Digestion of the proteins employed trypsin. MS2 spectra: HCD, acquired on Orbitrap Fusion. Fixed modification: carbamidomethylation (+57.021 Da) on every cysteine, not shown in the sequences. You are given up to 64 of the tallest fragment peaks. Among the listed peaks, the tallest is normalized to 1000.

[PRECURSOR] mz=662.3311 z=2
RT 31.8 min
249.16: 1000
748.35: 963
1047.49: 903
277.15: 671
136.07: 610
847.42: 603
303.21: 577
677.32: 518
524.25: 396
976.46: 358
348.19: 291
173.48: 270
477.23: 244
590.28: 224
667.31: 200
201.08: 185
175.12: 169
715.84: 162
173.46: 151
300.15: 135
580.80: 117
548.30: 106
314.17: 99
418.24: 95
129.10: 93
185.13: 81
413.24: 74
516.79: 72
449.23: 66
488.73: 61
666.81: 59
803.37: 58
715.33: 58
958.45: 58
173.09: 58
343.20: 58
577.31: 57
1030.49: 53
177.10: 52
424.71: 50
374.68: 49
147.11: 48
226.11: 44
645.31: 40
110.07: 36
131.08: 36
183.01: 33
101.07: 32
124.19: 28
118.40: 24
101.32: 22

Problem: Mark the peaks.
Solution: y1 +R (175.12) | y2 +K (303.21) | y3 +D (418.24) | y5 +GD (590.28) | y6 +S (677.32) | y7 +A (748.35) | y7^2+ (374.68) | y8 +V (847.42) | y9 +E (976.46) | y9^2+ (488.73) | y10 +A (1047.49) | y10^2+ (524.25) | y11^2+ +L (580.80) | b2 +YL (277.15) | b3 +A (348.19) | b4 +E (477.23) | y9-H2O (958.45) | a2 (249.16) | a4 (449.23) | internal AE-CO (173.09) | internal LA (185.13) | internal AE (201.08) | internal AEV (300.15) | internal LAE (314.17) | internal LAEV (413.24) | imm(Y) (136.07)

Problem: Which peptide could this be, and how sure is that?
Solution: {"YLAEVASGDDKR": "very strong, 99%"}

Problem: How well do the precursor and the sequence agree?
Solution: The error is +0.8 ppm relative to the theoretical m/z of 662.3306.

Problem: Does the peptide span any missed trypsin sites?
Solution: Cleavage was missed after K11, for a total of 1.

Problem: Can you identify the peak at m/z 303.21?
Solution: The peak at m/z 303.21 is y2: the last 2 residues (KR), charge 1+.